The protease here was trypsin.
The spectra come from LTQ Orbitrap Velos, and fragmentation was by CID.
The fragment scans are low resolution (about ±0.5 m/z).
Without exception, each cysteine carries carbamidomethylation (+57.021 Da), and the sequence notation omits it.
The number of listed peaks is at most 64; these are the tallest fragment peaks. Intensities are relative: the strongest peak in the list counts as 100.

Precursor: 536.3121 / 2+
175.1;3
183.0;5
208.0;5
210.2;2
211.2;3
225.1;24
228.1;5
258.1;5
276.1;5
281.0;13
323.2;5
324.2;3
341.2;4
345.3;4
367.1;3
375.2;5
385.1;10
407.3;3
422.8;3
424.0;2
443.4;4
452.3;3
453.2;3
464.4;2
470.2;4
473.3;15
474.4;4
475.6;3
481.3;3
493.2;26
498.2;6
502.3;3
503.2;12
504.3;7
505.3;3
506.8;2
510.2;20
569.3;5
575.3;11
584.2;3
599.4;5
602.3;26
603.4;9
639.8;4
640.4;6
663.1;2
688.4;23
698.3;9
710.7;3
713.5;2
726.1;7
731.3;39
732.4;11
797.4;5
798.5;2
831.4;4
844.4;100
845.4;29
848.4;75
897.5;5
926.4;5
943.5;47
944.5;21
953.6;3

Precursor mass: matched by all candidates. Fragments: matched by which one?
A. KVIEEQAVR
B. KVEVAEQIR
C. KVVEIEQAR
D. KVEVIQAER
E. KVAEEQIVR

Answer: A
The b and y ion matches total 14 for A, 6 for B, 9 for C, 10 for D and 8 for E.

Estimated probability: 99%
Peak assignments:
y1	175.1
b2-H2O	210.2
b2-NH3	211.2
b2	228.1
b3-H2O	323.2
b3	341.2
y3	345.3
b4-H2O	452.3
b4	470.2
y4	473.3
y4 M+1	474.4
y5-H2O	584.2
b5	599.4
y5	602.3
y5 M+1	603.4
y6	731.3
y6 M+1	732.4
y7	844.4
y7 M+1	845.4
b8	897.5
y8-NH3	926.4
y8	943.5
y8 M+1	944.5